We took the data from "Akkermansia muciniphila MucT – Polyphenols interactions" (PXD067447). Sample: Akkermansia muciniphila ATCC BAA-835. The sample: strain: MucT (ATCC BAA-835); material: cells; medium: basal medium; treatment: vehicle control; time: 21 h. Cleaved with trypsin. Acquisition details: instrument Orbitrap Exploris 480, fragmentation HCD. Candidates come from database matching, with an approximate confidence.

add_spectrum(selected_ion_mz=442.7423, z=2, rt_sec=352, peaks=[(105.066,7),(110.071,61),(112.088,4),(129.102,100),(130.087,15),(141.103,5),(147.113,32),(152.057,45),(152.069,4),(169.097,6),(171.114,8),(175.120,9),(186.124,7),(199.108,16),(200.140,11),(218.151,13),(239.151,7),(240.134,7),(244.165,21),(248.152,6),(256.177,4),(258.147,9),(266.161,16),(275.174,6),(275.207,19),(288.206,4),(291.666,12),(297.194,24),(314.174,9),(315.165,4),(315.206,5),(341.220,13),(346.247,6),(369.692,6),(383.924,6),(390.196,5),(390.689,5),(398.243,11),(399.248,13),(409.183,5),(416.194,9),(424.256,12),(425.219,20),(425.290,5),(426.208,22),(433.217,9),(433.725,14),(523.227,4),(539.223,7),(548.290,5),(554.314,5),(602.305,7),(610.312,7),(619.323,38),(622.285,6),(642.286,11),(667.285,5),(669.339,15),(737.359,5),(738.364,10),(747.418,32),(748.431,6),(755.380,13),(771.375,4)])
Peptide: HKAC(+71.04)VQK
Probability: 0.75
Competing matches: something else 0.25
Fragment ions:
y1 147.11
y2 275.17
y4 548.29
y5 619.32
y6 747.42
b2 266.16
b5 610.31
b6^2 369.69
y1-H2O 129.10
y1-NH3 130.09
y2-NH3 258.15
b2-H2O 248.15
immonium H 110.07